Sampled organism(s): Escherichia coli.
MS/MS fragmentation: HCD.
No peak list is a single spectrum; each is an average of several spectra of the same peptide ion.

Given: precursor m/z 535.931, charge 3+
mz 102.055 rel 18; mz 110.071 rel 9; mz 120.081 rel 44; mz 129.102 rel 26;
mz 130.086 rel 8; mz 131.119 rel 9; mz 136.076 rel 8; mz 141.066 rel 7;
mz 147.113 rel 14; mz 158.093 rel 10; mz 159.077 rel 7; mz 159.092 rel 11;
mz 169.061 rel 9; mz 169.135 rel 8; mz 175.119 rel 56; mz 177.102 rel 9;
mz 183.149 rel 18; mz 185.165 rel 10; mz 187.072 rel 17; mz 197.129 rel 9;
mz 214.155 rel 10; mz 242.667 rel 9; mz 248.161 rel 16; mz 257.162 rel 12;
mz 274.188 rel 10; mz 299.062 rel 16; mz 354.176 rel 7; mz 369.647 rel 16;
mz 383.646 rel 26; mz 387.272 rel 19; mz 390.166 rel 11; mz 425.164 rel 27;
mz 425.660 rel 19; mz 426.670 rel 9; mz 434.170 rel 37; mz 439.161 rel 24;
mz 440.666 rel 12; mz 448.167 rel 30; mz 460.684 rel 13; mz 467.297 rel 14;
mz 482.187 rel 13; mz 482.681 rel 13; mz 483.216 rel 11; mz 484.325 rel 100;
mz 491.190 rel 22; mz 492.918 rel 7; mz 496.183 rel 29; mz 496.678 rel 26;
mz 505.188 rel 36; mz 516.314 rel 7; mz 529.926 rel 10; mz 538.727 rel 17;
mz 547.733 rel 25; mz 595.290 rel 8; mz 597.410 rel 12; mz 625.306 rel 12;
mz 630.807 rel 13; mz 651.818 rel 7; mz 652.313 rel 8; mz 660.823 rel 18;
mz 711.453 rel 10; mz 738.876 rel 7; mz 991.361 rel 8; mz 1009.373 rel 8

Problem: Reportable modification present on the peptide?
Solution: Yes - a potassium ion in place of a proton on E9.

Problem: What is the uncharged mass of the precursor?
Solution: From (m/z − 1.00728) × 3 we get 1604.771 Da.

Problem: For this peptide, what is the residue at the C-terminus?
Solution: Arginine, R.

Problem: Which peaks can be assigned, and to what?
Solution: 175.119 = y(1); 274.188 = y(2); 387.272 = y(3); 484.325 = y(4); 242.667 = y(4)(2+); 597.410 = y(5); 711.453 = y(6); 625.306 = y(11)(2+); 660.823 = y(12)(2+); 738.876 = y(14)(2+); 492.918 = y(14)(3+); 187.072 = b(2); 1009.373 = b(10); 158.093 = y(1)-NH3; 257.162 = y(2)-NH3; 467.297 = y(4)-NH3; 651.818 = y(12)-H2O(2+); 652.313 = y(12)-NH3(2+); 169.061 = b(2)-H2O; 991.361 = b(10)-H2O; 102.055 = a(1); 159.077 = a(2); 529.926 = precursor-H2O(3+); 159.092 = imm W

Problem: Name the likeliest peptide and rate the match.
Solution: EGVAGWAGENLPLVR + a potassium ion in place of a proton (+37.956 Da) (site open) 99%